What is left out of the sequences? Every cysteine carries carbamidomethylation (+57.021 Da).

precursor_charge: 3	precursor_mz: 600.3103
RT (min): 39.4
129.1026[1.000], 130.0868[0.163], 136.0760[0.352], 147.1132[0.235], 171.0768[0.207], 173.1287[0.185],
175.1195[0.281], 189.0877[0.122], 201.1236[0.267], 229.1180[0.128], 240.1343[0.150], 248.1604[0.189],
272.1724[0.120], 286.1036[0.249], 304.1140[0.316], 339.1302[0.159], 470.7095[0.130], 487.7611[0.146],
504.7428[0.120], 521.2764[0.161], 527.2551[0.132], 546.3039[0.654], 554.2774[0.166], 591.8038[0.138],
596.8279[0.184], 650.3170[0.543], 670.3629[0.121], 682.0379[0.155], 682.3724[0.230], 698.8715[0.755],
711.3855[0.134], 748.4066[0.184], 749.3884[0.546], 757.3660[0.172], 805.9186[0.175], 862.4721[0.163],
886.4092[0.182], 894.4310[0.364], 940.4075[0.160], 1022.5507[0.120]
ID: STDVGFTPPSSPPTRPR 99%
Mass error: +4.5 ppm; Explained intensity: 34%; Bond coverage: 8 of 16; Organism: Homo sapiens; Observed mass: 1797.909 Da; Order not shown by the fragments: S1-T2, P8-R15
Matched peaks: 175.1195 -> y1, 272.1724 -> y2, 546.3039 -> y10++, 596.8279 -> y11++, 670.3629 -> y12++, 698.8715 -> y13++, 748.4066 -> y14++, 805.9186 -> y15++, 189.0877 -> b2, 304.1140 -> b3, 171.0768 -> b2-H2O, 286.1036 -> b3-H2O
Likely interfering peptide: DGKHATDTNLVECLTK, 3+, precursor 601.30. Ions: 147.1132 -> y1, 248.1604 -> y2, 521.2764 -> y4, 650.3170 -> y5, 749.3884 -> y6, 862.4721 -> y7

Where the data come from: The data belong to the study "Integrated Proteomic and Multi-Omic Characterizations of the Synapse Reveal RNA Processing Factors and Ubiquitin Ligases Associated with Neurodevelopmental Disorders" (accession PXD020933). Species listed for the study: Homo sapiens and Mus musculus. The sample: strain: hiPSC-derived induced neurons; material: induced neurons; time: 3 weeks; extract: postsynaptic density fraction. Proteins were digested with trypsin. MS instrument: Q Exactive | fragmentation: HCD.